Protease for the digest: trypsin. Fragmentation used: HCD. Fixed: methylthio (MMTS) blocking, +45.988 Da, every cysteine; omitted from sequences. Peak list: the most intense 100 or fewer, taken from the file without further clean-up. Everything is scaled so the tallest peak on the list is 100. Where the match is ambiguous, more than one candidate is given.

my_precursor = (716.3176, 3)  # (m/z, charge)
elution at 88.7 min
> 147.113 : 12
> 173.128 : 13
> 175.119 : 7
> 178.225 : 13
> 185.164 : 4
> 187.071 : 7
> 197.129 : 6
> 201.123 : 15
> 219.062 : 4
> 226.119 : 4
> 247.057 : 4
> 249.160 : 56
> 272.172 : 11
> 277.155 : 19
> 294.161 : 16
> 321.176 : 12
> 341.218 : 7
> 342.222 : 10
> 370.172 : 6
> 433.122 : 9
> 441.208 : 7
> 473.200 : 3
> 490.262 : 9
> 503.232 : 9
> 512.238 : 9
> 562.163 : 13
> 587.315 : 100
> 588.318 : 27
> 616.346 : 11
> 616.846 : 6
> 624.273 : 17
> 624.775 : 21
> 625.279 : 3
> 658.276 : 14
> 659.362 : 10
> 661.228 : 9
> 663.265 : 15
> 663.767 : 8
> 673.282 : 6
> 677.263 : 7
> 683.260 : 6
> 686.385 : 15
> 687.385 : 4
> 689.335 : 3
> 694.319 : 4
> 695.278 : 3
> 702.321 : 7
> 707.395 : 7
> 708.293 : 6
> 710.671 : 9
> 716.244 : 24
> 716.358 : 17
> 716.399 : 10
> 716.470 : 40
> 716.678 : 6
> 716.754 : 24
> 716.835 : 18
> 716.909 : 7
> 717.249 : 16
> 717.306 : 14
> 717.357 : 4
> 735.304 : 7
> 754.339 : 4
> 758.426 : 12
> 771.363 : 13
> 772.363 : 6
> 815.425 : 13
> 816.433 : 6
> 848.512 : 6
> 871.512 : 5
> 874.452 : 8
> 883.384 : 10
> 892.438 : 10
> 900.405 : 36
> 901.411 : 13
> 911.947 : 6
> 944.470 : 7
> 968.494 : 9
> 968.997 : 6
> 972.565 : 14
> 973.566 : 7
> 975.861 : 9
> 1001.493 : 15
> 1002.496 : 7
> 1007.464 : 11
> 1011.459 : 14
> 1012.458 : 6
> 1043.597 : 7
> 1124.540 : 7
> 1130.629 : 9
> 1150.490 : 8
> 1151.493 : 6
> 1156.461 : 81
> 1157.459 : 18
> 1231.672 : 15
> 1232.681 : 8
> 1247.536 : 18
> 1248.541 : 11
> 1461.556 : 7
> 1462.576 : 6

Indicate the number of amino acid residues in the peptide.
20 amino acid residues.

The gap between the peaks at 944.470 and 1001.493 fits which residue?
Gap: 57.023 | Match: glycine (G) | Residue mass: 57.021

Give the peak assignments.
y1 at 147.113, y5 at 490.262, y6 at 587.315, y6++ at 294.161, y7 at 686.385, y8 at 815.425, y9 at 944.470, y10 at 1001.493, y11 at 1150.490, y12 at 1247.536, y12++ at 624.273, b4 at 473.200, b6 at 658.276, b7 at 771.363, b8 at 900.405, b13 at 1461.556, y2-NH3 at 201.123, b2-NH3 at 226.119, b7-NH3 at 754.339, b8-NH3 at 883.384, internal PSAN at 370.172, internal EPCG at 433.122, internal PSANA at 441.208, internal PCGEE at 562.163, internal PCGEEV at 661.228, y6 isotope at 588.318, y12++ isotope at 624.775, y12++ 2nd isotope at 625.279, y7 isotope at 687.385, b7 isotope at 772.363, y8 isotope at 816.433, b8 isotope at 901.411, y10 isotope at 1002.496, y11 isotope at 1151.493, y12 isotope at 1248.541

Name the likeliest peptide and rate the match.
NKDDQGLEPCGEEVPSANAK - high, 99%

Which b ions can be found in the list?
b4, b6, b7, b8 and b13.

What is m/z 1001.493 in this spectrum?
The signal at m/z 1001.493 is annotated y10: the last 10 residues (GEEVPSANAK), charge 1+.

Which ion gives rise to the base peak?
m/z 587.315 is identified as y6, representing the last 6 residues (PSANAK), charge 1+.